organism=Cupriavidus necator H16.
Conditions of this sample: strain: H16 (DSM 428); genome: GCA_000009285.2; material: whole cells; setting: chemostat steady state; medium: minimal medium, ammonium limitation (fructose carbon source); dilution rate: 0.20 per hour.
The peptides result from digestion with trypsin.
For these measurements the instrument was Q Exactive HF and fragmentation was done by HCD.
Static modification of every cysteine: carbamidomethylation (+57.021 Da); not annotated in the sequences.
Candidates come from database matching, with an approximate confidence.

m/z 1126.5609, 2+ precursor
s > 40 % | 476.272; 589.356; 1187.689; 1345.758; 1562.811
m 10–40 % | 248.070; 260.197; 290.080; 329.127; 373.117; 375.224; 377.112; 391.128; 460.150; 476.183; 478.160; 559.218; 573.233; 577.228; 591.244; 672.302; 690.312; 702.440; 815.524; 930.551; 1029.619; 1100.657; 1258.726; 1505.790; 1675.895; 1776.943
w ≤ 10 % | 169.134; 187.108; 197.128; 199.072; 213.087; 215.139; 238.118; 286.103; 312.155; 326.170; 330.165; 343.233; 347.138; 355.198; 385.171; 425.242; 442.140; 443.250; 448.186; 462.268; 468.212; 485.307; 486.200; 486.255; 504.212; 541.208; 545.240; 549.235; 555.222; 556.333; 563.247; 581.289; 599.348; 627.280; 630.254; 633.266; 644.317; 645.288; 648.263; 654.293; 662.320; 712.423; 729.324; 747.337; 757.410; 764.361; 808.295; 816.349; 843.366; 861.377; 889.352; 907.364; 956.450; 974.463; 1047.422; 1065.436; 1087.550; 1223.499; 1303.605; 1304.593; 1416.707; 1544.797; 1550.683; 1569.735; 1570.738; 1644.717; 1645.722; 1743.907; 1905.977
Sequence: VSCETLGCSASAVDIIITDIK (99%)
Mass error: -0.2 ppm; Protein match: Tautomerase (H16_A2763, Q0K829); Position in protein: 27-47; Residues whose order the peaks leave open: V1-S2, I20-K21
Assigned peaks: 187.11 is b2 | 197.13 is int TL-H2O | 215.14 is int TL | 248.07 is int SC | 260.20 is y2 | 290.08 is int CE | 312.16 is int ITD-H2O | 329.13 is b3-H2O | 330.17 is int ITD | 347.14 is b3 | 373.12 is int CET-H2O | 375.22 is y3 | 377.11 is int SCE | 391.13 is int CET | 443.25 is int IITD | 448.19 is a4 | 476.18 is b4 | 476.27 is y4 | 478.16 is int SCET | 504.21 is int CETL | 549.24 is a5 | 559.22 is b5-H2O | 577.23 is b5 | 589.36 is y5 | 662.32 is a6 | 672.30 is b6-H2O | 690.31 is b6 | 702.44 is y6 | 729.32 is b7-H2O | 747.34 is b7 | 815.52 is y7 | 889.35 is b8-H2O | 907.36 is b8 | 930.55 is y8 | 1029.62 is y9 | 1047.42 is b10-H2O | 1065.44 is b10 | 1100.66 is y10 | 1187.69 is y11 | 1223.50 is b12 | 1258.73 is y12 | 1345.76 is y13 | 1505.79 is y14 | 1544.80 is y15-H2O | 1550.68 is b15 | 1562.81 is y15 | 1675.90 is y16 | 1776.94 is y17 | 1905.98 is y18